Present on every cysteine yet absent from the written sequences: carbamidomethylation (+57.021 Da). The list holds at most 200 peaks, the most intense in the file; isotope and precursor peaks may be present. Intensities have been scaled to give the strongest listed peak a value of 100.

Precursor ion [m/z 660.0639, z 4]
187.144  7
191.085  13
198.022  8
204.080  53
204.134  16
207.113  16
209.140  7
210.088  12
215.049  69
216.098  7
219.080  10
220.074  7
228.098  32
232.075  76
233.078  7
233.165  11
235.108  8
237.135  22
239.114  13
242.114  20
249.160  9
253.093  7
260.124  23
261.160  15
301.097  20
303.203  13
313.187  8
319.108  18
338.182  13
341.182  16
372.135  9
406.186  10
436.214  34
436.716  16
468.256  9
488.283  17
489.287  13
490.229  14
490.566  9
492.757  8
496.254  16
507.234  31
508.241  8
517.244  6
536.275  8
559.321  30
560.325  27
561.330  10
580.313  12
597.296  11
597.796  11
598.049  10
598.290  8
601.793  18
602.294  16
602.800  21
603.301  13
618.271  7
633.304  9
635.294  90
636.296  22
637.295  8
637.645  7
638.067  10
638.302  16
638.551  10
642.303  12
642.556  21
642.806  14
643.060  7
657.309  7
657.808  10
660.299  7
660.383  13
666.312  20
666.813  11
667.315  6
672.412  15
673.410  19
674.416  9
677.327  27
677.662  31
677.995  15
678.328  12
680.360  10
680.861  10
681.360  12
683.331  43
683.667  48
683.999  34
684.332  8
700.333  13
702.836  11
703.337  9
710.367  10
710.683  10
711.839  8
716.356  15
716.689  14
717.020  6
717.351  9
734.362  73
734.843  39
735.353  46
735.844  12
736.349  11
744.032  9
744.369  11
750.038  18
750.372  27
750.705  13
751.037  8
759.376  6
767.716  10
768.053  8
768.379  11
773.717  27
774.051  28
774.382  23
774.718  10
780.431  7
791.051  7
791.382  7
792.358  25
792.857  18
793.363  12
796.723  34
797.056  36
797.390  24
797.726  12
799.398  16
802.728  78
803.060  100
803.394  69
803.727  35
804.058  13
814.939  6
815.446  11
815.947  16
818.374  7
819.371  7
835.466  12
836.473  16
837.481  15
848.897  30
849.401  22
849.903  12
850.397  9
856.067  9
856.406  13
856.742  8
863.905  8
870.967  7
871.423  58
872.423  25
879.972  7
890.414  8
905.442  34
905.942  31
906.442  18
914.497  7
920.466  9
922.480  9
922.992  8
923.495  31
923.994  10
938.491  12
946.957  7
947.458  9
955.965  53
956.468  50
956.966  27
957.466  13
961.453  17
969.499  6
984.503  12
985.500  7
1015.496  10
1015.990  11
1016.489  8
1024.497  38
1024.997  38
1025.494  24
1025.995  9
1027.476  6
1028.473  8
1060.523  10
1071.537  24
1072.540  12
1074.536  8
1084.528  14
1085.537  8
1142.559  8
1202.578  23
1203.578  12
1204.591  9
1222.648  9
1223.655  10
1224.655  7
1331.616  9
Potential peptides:
1. ACSATVHTLLDHEMSLHVQTCAR (99%)
Molecular formula: C108H177N35O36S3
Precursor mass error: +0.3 ppm
Intensity explained: 62%
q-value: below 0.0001
Protein: Aminopyrimidine aminohydrolase (Pden_0035, A1AY08)
Precursor neutral mass: 2636.226 Da
Fragment annotation:
m/z 803.060: y21+++ iso1
m/z 635.294: y5
m/z 802.728: y21+++
m/z 232.075: b2
m/z 734.362: y6
m/z 803.394: y21+++ iso2
m/z 871.423: y7
m/z 204.080: a2
m/z 955.965: y16++
m/z 956.468: y16++ iso1
m/z 683.667: y17+++ iso1
m/z 683.331: y17+++
m/z 734.843: y12++
m/z 1024.497: y17++
m/z 1024.997: y17++ iso1
m/z 803.727: y21+++ iso3
m/z 436.214: y7++
m/z 905.442: y15++
m/z 683.999: y17+++ iso2
m/z 507.234: y4
m/z 905.942: y15++ iso1
m/z 848.897: y14++
m/z 774.051: y20+++ iso1
m/z 750.372: y19+++ iso1
m/z 773.717: y20+++
m/z 956.966: y16++ iso2
m/z 872.423: y7 iso1
m/z 792.358: y13++
m/z 1025.494: y17++ iso2
m/z 1071.537: y9
m/z 260.124: int. SAT
m/z 774.382: y20+++ iso2
m/z 1202.578: y10
m/z 636.296: y5 iso1
m/z 237.135: int. VH
m/z 849.401: y14++ iso1
m/z 642.556: y22++++ iso1
m/z 666.312: y11++
m/z 242.114: int. SAT-H2O
m/z 301.097: b3-H2O
m/z 319.108: b3
m/z 792.857: y13++ iso1
m/z 601.793: y10++
m/z 906.442: y15++ iso2
m/z 750.038: y19+++
m/z 436.716: y7++ iso1
m/z 602.294: y21++++
m/z 716.356: y18+++
m/z 490.229: y12+++
m/z 642.806: y22++++ iso2
m/z 716.689: y18+++ iso1
m/z 239.114: int. HT
m/z 856.406: y22+++ iso1
m/z 750.705: y19+++ iso2
m/z 957.466: y16++ iso3
m/z 338.182: int. TVH
m/z 191.085: int. MS-CO
m/z 642.303: y22++++
m/z 984.503: y8
m/z 1072.540: y9 iso1
m/z 1203.578: y10 iso1
m/z 793.363: y13++ iso2
m/z 849.903: y14++ iso2
m/z 1015.990: y17-H2O++ iso1
m/z 666.813: y11++ iso1
m/z 1015.496: y17-H2O++
m/z 219.080: int. MS
m/z 406.186: y3
m/z 657.808: y11-H2O++ iso1
m/z 774.718: y20+++ iso3
m/z 1025.995: y17++ iso3
m/z 856.067: y22+++
m/z 947.458: y16-NH3++
m/z 850.397: y14++ iso3
m/z 490.566: y12+++ iso1
m/z 717.351: y18+++ iso3
m/z 1331.616: y11
m/z 1204.591: y10 iso2
m/z 372.135: b4-H2O
m/z 856.742: y22+++ iso2
m/z 684.332: y17+++ iso3
m/z 508.241: y4 iso1
m/z 536.275: y9++
m/z 637.295: y5 iso2
m/z 751.037: y19+++ iso3
m/z 492.757: y8++
m/z 1016.489: y17-H2O++ iso2
m/z 233.078: b2 iso1
m/z 657.309: y11-H2O++
m/z 209.140: int. VH-CO
m/z 637.645: y16+++
m/z 643.060: y22++++ iso3
m/z 946.957: y16-H2O++
m/z 985.500: y8 iso1
m/z 818.374: b15-H2O++
m/z 618.271: y5-NH3
m/z 253.093: int. DH
m/z 667.315: y11++ iso2
m/z 717.020: y18+++ iso2

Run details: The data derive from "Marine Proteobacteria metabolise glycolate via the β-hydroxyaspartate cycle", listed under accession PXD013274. Sample source (organism): Paracoccus denitrificans PD1222. Proteins were digested with trypsin. Data were collected on Q Exactive.